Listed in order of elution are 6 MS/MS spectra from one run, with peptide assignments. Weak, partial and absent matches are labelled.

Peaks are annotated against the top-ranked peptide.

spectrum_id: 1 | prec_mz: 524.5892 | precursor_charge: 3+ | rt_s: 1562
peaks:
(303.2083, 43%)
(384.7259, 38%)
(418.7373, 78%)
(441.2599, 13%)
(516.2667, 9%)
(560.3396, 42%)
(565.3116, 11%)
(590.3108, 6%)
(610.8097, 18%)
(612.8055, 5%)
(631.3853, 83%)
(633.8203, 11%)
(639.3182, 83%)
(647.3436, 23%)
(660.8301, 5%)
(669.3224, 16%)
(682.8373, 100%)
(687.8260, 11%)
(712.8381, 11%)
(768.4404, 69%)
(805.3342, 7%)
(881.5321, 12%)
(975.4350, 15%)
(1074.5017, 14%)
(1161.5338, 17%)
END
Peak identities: nothing assigned
Candidate: no peptide assigned

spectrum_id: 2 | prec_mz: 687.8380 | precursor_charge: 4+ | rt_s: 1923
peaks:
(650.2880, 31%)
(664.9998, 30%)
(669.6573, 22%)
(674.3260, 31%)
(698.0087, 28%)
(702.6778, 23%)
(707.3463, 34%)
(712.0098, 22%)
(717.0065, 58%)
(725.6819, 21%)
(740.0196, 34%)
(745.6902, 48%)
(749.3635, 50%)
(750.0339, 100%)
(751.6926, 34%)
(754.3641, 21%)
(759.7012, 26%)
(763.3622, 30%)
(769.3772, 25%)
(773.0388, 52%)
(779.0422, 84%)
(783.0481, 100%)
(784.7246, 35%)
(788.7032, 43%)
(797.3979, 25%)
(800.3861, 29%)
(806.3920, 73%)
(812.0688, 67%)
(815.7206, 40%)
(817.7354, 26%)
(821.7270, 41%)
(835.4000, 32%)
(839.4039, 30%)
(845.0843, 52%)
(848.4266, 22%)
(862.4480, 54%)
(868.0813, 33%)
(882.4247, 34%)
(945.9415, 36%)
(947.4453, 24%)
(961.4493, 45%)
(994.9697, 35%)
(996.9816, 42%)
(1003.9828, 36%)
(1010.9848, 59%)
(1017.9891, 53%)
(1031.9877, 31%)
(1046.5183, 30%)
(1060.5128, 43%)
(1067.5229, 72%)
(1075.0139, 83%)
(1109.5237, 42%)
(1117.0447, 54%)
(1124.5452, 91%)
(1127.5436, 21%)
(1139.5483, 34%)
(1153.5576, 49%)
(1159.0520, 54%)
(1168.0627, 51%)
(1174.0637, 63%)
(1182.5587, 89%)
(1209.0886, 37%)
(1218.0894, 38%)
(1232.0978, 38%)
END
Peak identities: nothing assigned
Candidate: unidentified

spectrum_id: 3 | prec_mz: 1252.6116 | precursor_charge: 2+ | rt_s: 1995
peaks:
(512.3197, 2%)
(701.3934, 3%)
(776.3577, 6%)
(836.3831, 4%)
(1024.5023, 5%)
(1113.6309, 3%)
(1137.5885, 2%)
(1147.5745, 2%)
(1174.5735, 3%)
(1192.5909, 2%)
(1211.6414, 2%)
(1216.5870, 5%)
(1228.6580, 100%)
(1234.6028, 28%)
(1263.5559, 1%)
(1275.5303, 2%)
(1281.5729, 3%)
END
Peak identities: nothing assigned
Candidate: unidentified

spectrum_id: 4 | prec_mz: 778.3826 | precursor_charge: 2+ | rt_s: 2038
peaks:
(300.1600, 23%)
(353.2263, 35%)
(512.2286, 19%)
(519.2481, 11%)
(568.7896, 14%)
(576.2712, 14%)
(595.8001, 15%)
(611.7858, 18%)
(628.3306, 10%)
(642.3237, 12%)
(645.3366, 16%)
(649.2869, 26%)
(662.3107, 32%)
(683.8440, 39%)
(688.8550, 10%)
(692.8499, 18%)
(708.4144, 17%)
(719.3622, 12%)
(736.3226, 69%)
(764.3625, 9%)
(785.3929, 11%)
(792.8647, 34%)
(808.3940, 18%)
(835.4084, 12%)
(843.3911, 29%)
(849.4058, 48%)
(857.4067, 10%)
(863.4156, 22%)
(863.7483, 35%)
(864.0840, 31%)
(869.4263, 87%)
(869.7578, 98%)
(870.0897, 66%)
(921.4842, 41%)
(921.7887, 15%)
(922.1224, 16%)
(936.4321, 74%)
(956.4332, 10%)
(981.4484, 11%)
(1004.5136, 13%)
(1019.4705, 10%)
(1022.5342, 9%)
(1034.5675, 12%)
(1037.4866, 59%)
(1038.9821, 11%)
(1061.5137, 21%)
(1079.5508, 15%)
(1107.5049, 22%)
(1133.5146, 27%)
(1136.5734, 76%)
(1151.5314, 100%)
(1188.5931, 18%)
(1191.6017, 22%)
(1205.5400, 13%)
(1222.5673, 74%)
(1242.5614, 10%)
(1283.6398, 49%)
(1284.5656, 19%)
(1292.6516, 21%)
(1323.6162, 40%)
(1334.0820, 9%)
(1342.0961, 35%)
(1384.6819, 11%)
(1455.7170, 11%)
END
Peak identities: nothing assigned
Candidate: not identified

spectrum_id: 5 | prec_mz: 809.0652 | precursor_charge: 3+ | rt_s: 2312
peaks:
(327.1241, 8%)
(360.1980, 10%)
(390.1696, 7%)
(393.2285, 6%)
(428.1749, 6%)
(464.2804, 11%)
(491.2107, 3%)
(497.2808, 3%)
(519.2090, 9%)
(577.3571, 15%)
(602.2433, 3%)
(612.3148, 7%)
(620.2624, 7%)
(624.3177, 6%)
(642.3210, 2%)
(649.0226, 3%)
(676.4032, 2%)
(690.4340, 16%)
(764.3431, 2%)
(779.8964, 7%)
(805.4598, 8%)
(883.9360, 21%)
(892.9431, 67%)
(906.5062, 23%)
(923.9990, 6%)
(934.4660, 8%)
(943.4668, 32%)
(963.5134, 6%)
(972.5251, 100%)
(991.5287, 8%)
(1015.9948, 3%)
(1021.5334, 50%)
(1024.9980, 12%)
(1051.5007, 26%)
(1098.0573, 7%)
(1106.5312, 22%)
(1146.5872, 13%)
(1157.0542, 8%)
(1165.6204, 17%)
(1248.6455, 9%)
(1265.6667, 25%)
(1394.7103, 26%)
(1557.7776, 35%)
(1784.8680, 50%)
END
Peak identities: nothing assigned
Candidate: unknown

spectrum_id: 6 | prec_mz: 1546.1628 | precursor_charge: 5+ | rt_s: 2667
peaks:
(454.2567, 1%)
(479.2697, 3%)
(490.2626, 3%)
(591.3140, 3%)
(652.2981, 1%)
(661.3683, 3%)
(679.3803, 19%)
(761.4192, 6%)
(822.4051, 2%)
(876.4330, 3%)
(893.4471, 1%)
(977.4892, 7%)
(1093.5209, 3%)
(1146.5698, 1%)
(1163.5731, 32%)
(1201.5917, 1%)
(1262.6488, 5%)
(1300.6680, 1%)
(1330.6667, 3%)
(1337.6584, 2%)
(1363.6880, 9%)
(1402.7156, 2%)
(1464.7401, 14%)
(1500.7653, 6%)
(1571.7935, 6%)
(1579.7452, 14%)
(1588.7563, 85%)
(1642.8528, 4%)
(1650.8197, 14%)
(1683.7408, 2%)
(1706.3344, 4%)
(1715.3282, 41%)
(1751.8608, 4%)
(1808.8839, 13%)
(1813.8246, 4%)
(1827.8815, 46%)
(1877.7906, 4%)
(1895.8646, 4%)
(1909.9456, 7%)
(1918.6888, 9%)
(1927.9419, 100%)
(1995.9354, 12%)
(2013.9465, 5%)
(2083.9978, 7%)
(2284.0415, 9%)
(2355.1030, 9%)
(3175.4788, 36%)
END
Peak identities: nothing assigned
Candidate: unassigned

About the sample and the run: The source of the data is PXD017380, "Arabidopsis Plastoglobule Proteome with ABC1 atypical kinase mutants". Species: Arabidopsis thaliana. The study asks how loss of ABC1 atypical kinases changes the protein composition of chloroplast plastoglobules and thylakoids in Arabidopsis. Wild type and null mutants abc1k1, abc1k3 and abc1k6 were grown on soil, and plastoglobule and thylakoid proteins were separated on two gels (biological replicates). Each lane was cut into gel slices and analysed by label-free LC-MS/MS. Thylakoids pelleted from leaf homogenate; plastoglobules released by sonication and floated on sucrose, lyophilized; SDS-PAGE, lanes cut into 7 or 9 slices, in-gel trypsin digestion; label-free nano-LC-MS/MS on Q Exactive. Sample details: strain: Col-0; time: 2.5 weeks growth; medium: soil, 16 hour photoperiod. Proteins were digested with trypsin. MS used: Q Exactive.